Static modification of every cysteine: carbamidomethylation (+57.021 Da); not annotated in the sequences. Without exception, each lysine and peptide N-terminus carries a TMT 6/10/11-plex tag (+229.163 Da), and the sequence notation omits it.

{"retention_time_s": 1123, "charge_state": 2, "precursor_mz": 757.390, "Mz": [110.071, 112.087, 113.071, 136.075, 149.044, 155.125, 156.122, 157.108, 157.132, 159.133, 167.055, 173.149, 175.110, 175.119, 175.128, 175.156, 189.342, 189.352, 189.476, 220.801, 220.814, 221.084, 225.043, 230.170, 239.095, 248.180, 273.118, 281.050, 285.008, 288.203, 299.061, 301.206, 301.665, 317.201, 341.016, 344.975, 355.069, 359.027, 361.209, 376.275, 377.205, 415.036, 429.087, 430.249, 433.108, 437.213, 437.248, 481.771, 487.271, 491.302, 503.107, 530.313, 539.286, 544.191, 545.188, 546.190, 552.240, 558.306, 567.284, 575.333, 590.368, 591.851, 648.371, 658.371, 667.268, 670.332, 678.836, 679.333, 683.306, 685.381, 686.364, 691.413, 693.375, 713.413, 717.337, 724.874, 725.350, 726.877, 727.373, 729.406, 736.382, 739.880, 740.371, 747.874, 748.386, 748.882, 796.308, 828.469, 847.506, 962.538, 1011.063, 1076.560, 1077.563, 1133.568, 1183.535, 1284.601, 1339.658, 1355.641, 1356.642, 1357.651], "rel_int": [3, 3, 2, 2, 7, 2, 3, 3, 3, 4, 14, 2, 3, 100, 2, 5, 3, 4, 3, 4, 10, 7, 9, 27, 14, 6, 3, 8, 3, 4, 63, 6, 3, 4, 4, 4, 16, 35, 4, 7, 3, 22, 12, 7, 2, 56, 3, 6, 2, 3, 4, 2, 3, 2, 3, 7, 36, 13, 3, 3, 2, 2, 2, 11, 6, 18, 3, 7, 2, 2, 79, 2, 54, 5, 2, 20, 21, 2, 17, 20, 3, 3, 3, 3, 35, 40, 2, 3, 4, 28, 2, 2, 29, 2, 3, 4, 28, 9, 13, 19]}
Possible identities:
1) MKEDDFDR [99%]
Elemental formula: C59[13C]8H106N14[15N]2O21S
Monoisotopic mass: 1512.7648 Da
Intensity explained: 39%
Backbone bonds with an ion: 6 of 7
Stretches of unproven order: F6-D7
Fragment ions:
Imm-R-NH3	112.087
y1-H2O	157.108
y1	175.119
whole tag	230.170
y2-NH3	273.118
b1	361.209
y3	437.213
b4 2+	481.771
b5 2+	539.286
y4	552.240
y5	667.268
b7 2+	670.332
precursor-H2O 2+	748.386
precursor-NH3 2+	748.882
y6	796.308
b3	847.506
b4	962.538
b5	1077.563
b7	1339.658

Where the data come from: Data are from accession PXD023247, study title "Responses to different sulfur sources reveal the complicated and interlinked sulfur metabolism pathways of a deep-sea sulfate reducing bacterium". Sample species: Oceanidesulfovibrio marinus. enzyme=trypsin. Acquisition: HCD on Q Exactive Plus.